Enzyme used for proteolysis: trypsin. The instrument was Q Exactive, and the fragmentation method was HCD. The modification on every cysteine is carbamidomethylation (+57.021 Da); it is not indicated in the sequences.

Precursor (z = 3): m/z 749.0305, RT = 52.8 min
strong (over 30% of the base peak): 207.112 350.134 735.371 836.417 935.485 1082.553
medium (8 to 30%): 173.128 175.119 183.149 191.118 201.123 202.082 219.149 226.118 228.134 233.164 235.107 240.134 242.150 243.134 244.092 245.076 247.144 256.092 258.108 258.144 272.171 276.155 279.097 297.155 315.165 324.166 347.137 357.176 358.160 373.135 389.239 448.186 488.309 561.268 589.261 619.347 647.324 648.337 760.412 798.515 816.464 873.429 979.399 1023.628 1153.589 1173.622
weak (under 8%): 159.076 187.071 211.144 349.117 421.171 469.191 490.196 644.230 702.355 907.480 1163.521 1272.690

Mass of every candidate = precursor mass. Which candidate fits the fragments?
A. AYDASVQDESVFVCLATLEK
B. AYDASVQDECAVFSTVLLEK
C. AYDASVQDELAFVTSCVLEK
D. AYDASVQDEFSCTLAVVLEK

Option C: AYDASVQDELAFVTSCVLEK.

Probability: 0.99
Peak labels:
836.417: y7
207.112: a2
935.485: y8
735.371: y6
1082.553: y9
350.134: b3
235.107: b2
219.149: int(FV-CO)
389.239: y3
648.337: y5
258.144: y2-H2O
1153.589: y10
201.123: int(VT)
276.155: y2
589.261: b6-H2O
245.076: int(DE)
315.165: int(SVQ)
448.186: int(VTSC)
347.137: int(SCV)
297.155: int(SVQ-H2O)
488.309: y4
979.399: b9
373.135: int(QDE)
244.092: int(QD)
173.128: int(VT-CO)
279.097: int(YD)
358.160: int(DEL)
247.144: int(FV)
243.134: int(EL)
228.134: int(VQ)
187.071: int(DA)
421.171: b4
490.196: b5-H2O
1163.521: b11
159.076: int(AS)
349.117: int(TSC)